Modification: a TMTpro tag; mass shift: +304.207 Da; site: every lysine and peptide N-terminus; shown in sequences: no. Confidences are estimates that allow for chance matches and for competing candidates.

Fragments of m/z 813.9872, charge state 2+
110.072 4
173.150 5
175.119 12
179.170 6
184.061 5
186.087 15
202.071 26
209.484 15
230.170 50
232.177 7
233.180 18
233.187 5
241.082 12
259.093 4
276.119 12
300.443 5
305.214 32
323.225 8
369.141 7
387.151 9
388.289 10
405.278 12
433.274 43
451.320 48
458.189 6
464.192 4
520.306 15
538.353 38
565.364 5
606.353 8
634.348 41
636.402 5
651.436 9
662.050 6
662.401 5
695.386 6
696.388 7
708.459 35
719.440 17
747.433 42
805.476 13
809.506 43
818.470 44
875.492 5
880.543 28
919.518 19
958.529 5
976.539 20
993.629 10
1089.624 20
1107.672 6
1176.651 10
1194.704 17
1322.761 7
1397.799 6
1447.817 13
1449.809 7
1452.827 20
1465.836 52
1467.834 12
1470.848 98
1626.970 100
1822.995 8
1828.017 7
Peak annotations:
| m/z | ion |
|---|---|
| 451.320 | y1 |
| 538.353 | y2 |
| 651.436 | y3 |
| 708.459 | y4 |
| 809.506 | y5 |
| 880.543 | y6 |
| 993.629 | y7 |
| 1107.672 | y8 |
| 1194.704 | y9 |
| 433.274 | b1 |
| 520.306 | b2 |
| 634.348 | b3 |
| 747.433 | b4 |
| 818.470 | b5 |
| 919.518 | b6 |
| 976.539 | b7 |
| 1089.624 | b8 |
| 1176.651 | b9 |
| 958.529 | b7-H2O |
| 405.278 | a1 |
| 606.353 | a3 |
| 719.440 | a4 |
| 805.476 | precursor-NH3^2+ |
| 1626.970 | precursor |
| 305.214 | whole tag |
Best hit: QSNLATGLSK
Probability correct: 0.99
Formula: C58[13C]14H125N15[15N]4O22
Calculated monoisotopic mass: 1625.9598 Da
Precursor mass error: +0.1 ppm
Source protein: SH3 domain-containing protein 19 (SH3D19, Q5HYK7)
Protein positions: 377-386
Residues whose order the peaks leave open: none

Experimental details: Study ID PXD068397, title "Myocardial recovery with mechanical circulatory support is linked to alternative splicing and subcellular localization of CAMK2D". Origin (species): Homo sapiens. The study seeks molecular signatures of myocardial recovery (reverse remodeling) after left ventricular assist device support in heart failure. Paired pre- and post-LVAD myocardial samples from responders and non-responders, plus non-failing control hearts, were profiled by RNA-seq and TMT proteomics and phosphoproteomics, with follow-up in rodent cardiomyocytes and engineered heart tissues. Digestion enzyme: trypsin. Acquisition was done on Q Exactive HF-X. Peaks come from MaxQuant's processed lists, in which most multiply charged fragments are given as 1+.